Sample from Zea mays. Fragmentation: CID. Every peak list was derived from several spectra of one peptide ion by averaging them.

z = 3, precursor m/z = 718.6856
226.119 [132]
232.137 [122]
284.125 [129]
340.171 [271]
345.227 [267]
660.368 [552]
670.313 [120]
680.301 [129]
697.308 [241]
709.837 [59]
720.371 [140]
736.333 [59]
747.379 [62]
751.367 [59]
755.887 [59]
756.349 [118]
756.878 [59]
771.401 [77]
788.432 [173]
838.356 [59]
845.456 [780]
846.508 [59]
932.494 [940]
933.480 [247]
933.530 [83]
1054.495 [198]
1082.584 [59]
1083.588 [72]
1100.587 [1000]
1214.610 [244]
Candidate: ATEVNEAPQNPASGQTVDIGR (firm, 99%)
Formula: C88H144N28O35; Monoisotopic mass: 2153.0349 Da; Matched intensity: 80%; Bonds covered: 10 of 20; Order not shown by the fragments: A1-E6, P8-Q9, P11-A12, T16-D18, G20-R21
Assigned peaks: int. PQ at 226.119, y2 at 232.137, b3-H2O at 284.125, y3 at 345.227, y6 at 660.368, b7-H2O at 697.308, y14^2 at 720.371, y15-NH3^2 at 747.379, y15^2 at 755.887, y7-NH3 at 771.401, y7 at 788.432, y8 at 845.456, y9 at 932.494, b10 at 1054.495, y11-H2O at 1082.584, y11-NH3 at 1083.588, y11 at 1100.587, y12 at 1214.610